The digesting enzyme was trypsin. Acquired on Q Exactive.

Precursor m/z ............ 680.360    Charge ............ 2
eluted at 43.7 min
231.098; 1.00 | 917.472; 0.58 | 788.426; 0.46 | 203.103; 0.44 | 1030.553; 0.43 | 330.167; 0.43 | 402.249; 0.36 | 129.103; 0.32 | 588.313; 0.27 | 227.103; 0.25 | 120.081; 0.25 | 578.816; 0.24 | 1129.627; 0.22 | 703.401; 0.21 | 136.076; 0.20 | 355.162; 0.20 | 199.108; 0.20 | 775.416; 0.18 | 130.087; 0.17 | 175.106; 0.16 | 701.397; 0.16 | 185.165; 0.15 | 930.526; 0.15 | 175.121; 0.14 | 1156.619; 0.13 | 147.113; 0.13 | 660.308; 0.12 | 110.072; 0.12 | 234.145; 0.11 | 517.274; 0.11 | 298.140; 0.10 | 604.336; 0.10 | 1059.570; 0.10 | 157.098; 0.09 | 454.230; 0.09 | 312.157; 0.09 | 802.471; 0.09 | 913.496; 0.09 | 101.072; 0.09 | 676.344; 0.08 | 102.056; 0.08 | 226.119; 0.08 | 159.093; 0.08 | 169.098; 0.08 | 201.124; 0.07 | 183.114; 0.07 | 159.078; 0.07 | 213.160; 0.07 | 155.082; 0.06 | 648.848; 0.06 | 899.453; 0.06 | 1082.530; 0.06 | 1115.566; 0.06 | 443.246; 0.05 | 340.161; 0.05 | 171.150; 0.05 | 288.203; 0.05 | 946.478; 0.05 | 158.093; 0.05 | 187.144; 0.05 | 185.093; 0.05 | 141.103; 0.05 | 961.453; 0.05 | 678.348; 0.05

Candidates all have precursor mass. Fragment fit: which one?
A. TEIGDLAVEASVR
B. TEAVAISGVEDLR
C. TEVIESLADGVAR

C
Matching b and y ions: 3 for A, 4 for B and 12 for C.

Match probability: 99%
Explained peaks: 175.121 [y1 +R] | 402.249 [y4 +GVA] | 517.274 [y5 +D] | 588.313 [y6 +A] | 701.397 [y7 +L] | 788.426 [y8 +S] | 917.472 [y9 +E] | 1030.553 [y10 +I] | 1129.627 [y11 +V] | 231.098 [b2 +TE] | 330.167 [b3 +V] | 443.246 [b4 +I] | 158.093 [y1-NH3] | 899.453 [y9-H2O] | 312.157 [b3-H2O] | 203.103 [a2] | 129.103 [GV-CO internal] | 157.098 [GV internal] | 183.114 [SL-H2O internal] | 185.165 [VI-CO internal] | 201.124 [SL internal] | 213.160 [VI internal] | 102.056 [imm. E]
Likely interfering peptide: TTPEQVVEQISK (2+, m/z 679.86): 147.113 [y1] | 234.145 [y2] | 604.336 [y5] | 703.401 [y6] | 802.471 [y7] | 930.526 [y8] | 1059.570 [y9] | 1156.619 [y10]